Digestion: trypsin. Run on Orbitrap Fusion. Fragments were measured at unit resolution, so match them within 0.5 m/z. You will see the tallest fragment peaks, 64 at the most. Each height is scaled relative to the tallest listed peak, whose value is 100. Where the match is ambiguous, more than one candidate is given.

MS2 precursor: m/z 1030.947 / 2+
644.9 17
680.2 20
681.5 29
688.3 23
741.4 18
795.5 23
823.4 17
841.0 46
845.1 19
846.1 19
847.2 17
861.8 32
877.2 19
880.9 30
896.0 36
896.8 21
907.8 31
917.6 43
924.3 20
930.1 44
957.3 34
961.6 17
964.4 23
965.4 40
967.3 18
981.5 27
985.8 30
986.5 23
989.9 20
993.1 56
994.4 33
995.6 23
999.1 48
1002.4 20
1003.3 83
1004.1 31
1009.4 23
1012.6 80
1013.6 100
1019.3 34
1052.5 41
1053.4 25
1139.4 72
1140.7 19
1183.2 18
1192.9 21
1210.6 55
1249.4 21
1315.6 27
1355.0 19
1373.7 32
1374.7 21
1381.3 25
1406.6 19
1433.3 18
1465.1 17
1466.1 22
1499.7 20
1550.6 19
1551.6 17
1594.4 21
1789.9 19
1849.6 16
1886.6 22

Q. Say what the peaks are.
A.
y5	680.2
b5	688.3
y6	795.5
a6	823.4
y15^2	907.8
y7	924.3
y16^2	957.3
b8	1009.4
y9	1052.5
y9 iso1	1053.4
y10	1139.4
y11	1210.6
y12	1373.7
y12 iso1	1374.7
b16	1886.6

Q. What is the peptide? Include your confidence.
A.
- M(+15.99)VYDYYASGAEDQYTLR | 99%

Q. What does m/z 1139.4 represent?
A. The ion y10 gives the peak at m/z 1139.4; it corresponds to the last 10 residues (SGAEDQYTLR), charge 1+.

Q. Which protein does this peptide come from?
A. (S)-2-hydroxy-acid oxidase (KP509_30G034800, A0A8T2R368), residues 22 to 38.